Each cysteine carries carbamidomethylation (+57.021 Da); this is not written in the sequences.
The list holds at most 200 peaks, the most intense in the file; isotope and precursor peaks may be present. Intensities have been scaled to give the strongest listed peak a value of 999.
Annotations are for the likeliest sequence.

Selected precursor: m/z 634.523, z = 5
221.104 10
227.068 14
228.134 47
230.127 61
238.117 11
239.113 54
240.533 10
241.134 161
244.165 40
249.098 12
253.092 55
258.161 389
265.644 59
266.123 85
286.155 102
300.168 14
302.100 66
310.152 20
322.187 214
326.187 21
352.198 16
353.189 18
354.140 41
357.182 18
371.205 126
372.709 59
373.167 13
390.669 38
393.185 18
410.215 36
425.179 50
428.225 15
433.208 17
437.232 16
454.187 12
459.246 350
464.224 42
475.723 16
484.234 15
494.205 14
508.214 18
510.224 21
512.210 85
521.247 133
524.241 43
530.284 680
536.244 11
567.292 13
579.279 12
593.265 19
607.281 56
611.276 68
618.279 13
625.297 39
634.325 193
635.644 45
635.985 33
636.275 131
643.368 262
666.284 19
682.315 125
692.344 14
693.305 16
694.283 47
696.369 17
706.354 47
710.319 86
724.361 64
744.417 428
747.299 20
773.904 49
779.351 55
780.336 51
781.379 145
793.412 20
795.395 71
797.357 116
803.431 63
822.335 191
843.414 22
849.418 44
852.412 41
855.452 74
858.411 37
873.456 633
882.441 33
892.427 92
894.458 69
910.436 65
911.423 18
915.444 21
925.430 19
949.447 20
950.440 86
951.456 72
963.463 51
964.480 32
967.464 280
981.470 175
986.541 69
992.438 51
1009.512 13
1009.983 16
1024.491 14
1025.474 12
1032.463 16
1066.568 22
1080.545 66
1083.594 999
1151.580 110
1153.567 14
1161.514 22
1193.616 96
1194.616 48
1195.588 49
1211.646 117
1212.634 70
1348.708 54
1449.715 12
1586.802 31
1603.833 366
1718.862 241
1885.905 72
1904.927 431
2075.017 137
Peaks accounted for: 221.104 int. TH-H2O, 228.134 int. GLG, 230.127 y3++, 239.113 int. TH, 253.092 int. HD, 258.161 int. WV-CO, 265.644 y4++, 266.123 int. HQ, 286.155 int. WV, 300.168 int. IW, 302.100 int. GED, 310.152 int. ATH, 322.187 y2, 354.140 int. THD, 371.205 b3, 372.709 y6++, 393.185 int. GPTH, 425.179 int. ATHD, 428.225 y7-H2O++, 437.232 y7++, 459.246 y3, 464.224 int. PTHQ, 530.284 y4, 567.292 b11-H2O++, 643.368 y5, 692.344 y19+++, 744.417 y6, 773.904 y13++, 793.412 y14-H2O++, 855.452 y7-H2O, 873.456 y7, 894.458 b8, 915.444 y16-H2O++, 963.463 b9-H2O, 981.470 b9, 986.541 y8, 1009.512 y18++, 1066.568 y9-NH3, 1083.594 y9, 1151.580 b11, 1195.588 y22++, 1211.646 y10, 1348.708 y11, 1586.802 y14-NH3, 1603.833 y14, 1718.862 y15, 1904.927 y17, 2075.017 y19
First choice: AIWVATHDSIGLGEDGPTHQPIETLAHFR [0.99]
Molecular formula: C142H214N40O43; Calculated mass: 3167.5788 Da; Matched intensity: 64%; Cleavages seen: 20 of 28; Protein match: Transketolase (BJF96_g2608, A0A2J8FS45); Protein positions: 462-490; Neutral mass: 3167.579 Da; Residues the ladder does not order: A1-W3, V4-H7, G13-E14, P17-T18, F28-R29

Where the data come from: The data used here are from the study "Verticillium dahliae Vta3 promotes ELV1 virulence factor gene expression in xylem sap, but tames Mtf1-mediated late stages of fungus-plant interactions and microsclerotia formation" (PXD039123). Source organism: Verticillium dahliae JR2. Proteolytic enzyme: trypsin. The mass spectrometer used for acquisition was Q Exactive HF. Charge deconvolution was applied to those fragments whose charge was readable.